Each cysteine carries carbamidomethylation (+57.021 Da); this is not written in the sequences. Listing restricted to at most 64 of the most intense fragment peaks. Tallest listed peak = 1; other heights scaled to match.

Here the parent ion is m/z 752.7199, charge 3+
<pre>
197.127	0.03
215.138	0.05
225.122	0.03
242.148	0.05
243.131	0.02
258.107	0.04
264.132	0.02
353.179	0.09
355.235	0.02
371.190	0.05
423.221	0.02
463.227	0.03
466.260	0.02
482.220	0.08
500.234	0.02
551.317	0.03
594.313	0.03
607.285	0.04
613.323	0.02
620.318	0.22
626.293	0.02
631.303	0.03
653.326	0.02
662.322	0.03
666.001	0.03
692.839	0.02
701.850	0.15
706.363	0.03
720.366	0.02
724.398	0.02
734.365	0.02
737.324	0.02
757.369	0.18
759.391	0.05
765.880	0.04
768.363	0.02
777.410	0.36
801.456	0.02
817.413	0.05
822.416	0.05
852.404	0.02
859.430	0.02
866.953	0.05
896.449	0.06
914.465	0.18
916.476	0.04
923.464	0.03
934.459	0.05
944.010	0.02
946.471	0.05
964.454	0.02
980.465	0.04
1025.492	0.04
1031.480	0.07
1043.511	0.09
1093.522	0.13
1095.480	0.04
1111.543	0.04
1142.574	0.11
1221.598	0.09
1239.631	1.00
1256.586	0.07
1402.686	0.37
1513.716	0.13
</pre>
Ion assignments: 197.13 is internal PV; 215.14 is a_2; 225.12 is b_2-H2O; 242.15 is internal LQ; 243.13 is b_2; 258.11 is internal QE; 353.18 is b_3-H2O; 371.19 is b_3; 423.22 is y_3; 463.23 is internal PVEH; 482.22 is b_4-H2O; 500.23 is b_4; 551.32 is y_4; 613.32 is b_5; 620.32 is y_10²⁺; 631.30 is internal PEKFE; 692.84 is y_11-H2O²⁺; 701.85 is y_11²⁺; 757.37 is y_12-NH3²⁺; 759.39 is y_6-H2O; 765.88 is y_12²⁺; 777.41 is y_6; 822.42 is y_13²⁺; 896.45 is y_7-H2O; 914.47 is y_7; 1025.49 is y_8-H2O; 1043.51 is y_8; 1142.57 is y_9; 1239.63 is y_10; 1402.69 is y_11; 1513.72 is y_12-NH3
Candidate: ELQELIQYPVEHPEKFEK 99%
Molecular formula: C104H158N24O32 | Calculated monoisotopic mass: 2255.1474 Da | Intensity explained: 75% | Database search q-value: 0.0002 | Neutral mass: 2255.138 Da

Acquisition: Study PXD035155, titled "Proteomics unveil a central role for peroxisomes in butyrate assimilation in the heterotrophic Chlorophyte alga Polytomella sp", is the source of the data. The sample under study is from Polytomella sp. SAG 198.80. Recorded for this sample: strain: SAG 198.80; material: cells; medium: HAP medium with acetate (1 gC/L); time: exponential growth phase. The digestion used trypsin. Run on Q Exactive HF.